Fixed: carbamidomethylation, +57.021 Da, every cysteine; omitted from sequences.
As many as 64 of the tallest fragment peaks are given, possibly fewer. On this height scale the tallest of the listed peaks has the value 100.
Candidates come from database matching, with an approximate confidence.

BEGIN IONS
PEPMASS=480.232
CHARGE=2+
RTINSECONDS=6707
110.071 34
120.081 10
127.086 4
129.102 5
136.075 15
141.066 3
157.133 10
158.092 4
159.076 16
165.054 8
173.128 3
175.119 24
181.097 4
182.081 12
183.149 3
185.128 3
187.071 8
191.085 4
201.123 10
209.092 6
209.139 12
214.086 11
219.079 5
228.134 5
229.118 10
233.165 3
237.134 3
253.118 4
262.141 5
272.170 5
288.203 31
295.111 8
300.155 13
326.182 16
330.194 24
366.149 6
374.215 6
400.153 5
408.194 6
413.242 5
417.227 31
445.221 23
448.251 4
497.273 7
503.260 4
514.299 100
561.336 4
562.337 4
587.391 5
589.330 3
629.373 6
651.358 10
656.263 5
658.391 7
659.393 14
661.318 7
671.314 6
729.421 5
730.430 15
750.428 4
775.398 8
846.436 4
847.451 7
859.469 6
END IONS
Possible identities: {"DAILFM(ox)AY": "probable"}
Mods: oxidation on M6
Elemental formula: C45H66N8O13S
Calculated mass: 958.4470 Da
Intensity explained: 13%
Cleavages seen: 6 of 7
Protein: DUF1059 domain-containing protein (A4S10_01234, A0A0E8VJL0)
Location: 41-48
Annotation: 120.08: immonium F; 136.08: immonium Y; 159.08: a2; 182.08: y1; 187.07: b2; 253.12: y2; 300.16: b3; 400.15: y3; 413.24: b4
Probable co-eluting peptide: VEAPLSSVR (2+), giving 175.12: y1; 229.12: b2; 448.25: y4; 561.34: y5; 658.39: y6; 729.42: y7

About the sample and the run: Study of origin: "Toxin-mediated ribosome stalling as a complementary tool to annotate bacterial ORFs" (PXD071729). This sample is of Mycobacterium tuberculosis H37Rv origin. Enzyme: trypsin. Which instrument? Orbitrap Eclipse.